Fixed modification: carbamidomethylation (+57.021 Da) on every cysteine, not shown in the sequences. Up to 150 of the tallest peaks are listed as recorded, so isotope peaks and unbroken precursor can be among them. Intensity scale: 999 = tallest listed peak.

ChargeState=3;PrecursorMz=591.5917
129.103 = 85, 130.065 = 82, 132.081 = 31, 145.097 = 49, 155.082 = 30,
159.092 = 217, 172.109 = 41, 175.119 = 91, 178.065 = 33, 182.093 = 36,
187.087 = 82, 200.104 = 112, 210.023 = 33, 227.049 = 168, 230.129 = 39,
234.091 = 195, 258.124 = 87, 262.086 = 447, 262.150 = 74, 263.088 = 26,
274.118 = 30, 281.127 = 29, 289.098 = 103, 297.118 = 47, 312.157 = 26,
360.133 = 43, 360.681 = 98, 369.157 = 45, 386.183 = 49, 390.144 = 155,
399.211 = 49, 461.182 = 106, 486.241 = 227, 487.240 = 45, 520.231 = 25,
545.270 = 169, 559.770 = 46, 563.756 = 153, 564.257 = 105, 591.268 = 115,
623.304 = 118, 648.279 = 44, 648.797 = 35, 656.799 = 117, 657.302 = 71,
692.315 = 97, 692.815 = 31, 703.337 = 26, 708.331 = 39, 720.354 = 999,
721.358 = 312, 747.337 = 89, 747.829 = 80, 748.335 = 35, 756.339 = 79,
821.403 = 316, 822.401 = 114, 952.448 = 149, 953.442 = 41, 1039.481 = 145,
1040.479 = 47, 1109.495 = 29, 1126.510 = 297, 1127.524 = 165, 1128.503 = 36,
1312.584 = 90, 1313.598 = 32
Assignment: TCQAWSSMTPHSHSR
Estimated confidence: almost certain
Modifications: only the fixed ones
Formula: C72H109N25O24S2
Theoretical neutral mass: 1771.7519 Da
Explained intensity: 80%
Backbone bonds with an ion: 13 of 14
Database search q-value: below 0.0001
Protein's organism: Homo sapiens
Neutral mass: 1771.753 Da
Residues the ladder does not order: T1-C2
Fragment assignments:
* 159.092 = Imm-W
* 172.109 = int(QA-CO)
* 175.119 = y(1)+
* 200.104 = int(QA)
* 230.129 = int(AW-CO)
* 234.091 = a(2)+
* 258.124 = int(AW)
* 262.086 = b(2)+
* 262.150 = y(2)+
* 263.088 = b(2)+ isotope
* 274.118 = int(WS)
* 289.098 = int(CQ)
* 312.157 = y(5)++
* 360.133 = int(CQA)
* 360.681 = y(6)++
* 386.183 = int(QAW)
* 390.144 = b(3)+
* 399.211 = y(3)+
* 461.182 = b(4)+
* 486.241 = y(4)+
* 487.240 = y(4)+ isotope
* 563.756 = y(10)++
* 564.257 = y(10)++ isotope
* 623.304 = y(5)+
* 648.279 = y(11)-NH3++
* 656.799 = y(11)++
* 657.302 = y(11)++ isotope
* 692.315 = y(12)++
* 692.815 = y(12)++ isotope
* 703.337 = y(6)-NH3+
* 720.354 = y(6)+
* 721.358 = y(6)+ isotope
* 747.337 = y(13)-H2O++
* 747.829 = y(13)-NH3++
* 748.335 = y(13)-NH3++ isotope
* 756.339 = y(13)++
* 821.403 = y(7)+
* 822.401 = y(7)+ isotope
* 952.448 = y(8)+
* 1039.481 = y(9)+
* 1040.479 = y(9)+ isotope
* 1109.495 = y(10)-NH3+
* 1126.510 = y(10)+
* 1312.584 = y(11)+
* 1313.598 = y(11)+ isotope

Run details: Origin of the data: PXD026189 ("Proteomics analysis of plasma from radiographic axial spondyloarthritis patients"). The sample is from Homo sapiens. The proteins underwent trypsin digestion. MS used: Q Exactive HF.